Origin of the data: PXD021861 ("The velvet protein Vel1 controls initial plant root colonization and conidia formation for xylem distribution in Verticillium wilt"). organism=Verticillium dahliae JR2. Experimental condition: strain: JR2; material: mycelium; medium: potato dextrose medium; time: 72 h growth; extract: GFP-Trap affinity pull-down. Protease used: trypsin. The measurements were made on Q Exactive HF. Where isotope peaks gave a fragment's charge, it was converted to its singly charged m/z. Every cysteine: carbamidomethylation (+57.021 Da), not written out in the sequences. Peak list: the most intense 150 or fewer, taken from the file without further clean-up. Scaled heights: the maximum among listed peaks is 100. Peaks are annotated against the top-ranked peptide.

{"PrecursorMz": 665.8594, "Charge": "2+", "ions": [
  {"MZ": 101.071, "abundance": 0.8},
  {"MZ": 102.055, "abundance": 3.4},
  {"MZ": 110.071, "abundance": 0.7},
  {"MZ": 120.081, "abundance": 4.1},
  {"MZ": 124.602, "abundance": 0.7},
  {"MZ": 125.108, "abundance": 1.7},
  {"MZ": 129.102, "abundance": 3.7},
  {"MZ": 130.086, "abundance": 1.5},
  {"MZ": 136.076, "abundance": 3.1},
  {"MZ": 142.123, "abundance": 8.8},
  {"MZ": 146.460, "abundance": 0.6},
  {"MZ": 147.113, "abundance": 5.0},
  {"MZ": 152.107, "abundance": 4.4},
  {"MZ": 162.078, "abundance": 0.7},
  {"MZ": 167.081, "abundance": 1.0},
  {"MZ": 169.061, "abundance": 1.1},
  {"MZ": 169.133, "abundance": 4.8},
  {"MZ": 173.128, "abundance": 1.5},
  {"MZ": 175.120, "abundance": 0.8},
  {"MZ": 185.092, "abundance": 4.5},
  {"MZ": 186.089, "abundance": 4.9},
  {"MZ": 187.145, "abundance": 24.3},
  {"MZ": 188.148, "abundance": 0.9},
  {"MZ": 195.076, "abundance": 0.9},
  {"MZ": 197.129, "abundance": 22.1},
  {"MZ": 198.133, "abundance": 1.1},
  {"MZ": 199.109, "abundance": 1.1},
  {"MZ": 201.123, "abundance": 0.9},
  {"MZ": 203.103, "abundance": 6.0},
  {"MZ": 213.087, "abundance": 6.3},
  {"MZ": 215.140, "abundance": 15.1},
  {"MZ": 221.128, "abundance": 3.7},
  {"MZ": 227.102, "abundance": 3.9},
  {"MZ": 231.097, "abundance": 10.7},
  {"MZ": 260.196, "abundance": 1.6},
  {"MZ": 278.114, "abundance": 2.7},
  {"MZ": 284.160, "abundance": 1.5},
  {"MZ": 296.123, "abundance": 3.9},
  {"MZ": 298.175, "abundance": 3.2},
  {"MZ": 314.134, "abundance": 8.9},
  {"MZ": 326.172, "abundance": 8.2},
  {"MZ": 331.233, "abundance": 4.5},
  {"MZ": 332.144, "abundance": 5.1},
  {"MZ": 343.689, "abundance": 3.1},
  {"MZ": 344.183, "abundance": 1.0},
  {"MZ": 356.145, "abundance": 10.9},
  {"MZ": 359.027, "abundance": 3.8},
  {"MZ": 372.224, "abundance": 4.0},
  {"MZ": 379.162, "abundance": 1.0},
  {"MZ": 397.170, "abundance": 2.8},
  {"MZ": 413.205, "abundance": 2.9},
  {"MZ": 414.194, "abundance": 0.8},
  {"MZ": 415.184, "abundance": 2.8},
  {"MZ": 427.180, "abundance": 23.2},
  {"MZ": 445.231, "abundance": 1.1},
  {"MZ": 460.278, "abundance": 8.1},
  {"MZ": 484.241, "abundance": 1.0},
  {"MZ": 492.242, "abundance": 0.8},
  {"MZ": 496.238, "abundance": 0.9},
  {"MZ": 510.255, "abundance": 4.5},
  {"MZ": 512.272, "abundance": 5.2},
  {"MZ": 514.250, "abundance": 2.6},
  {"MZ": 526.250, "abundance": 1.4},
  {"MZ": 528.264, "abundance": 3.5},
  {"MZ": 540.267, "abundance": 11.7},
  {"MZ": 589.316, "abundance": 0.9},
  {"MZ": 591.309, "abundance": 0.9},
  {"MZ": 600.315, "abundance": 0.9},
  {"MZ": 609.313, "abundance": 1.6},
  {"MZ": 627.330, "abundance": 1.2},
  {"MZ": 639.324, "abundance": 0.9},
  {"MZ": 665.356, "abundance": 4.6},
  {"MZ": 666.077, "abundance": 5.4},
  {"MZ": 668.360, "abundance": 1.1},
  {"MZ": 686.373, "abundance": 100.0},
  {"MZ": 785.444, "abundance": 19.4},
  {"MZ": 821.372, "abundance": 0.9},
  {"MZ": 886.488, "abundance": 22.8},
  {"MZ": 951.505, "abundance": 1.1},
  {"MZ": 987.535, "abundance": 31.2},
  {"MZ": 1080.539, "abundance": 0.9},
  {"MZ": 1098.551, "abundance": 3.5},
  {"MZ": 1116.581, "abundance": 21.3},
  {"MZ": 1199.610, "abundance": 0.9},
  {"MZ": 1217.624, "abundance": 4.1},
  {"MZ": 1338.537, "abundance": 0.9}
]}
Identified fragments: y1 = 147.11; y2 = 260.20; y3 = 331.23; y4 = 460.28; y5 = 589.32; y6 = 686.37; y6²⁺ = 343.69; y7 = 785.44; y8 = 886.49; y9 = 987.54; y10 = 1116.58; y11 = 1217.62; y11²⁺ = 609.31; b2 = 215.14; b3 = 344.18; b4 = 445.23; y1-H2O = 129.10; y1-NH3 = 130.09; y6-H2O = 668.36; y11-H2O = 1199.61; y11-H2O²⁺ = 600.32; b2-H2O = 197.13; b3-H2O = 326.17; b5-H2O = 528.26; b6-H2O = 627.33; a2 = 187.15; int TV-CO = 173.13; int TT-H2O = 185.09; int PE-CO = 199.11; int TV = 201.12; int TT = 203.10; int TE-H2O = 213.09; int PE = 227.10; int TE = 231.10; int TVP = 298.18; int TET-H2O = 314.13; int TET = 332.14; int PEE = 356.15; int PEEA = 427.18; int PEEAI = 540.27; imm. E = 102.06; a2 isotope = 188.15; b2-H2O isotope = 198.13
Best hit: LTETTVPEEAIK
Posterior probability: 0.99
Formula: C58H99N13O22
Theoretical neutral mass: 1329.7028 Da
Mass error: +1.1 ppm
Cleavages seen: 11 of 11
Measured neutral mass: 1329.704 Da
Order not shown by the fragments: none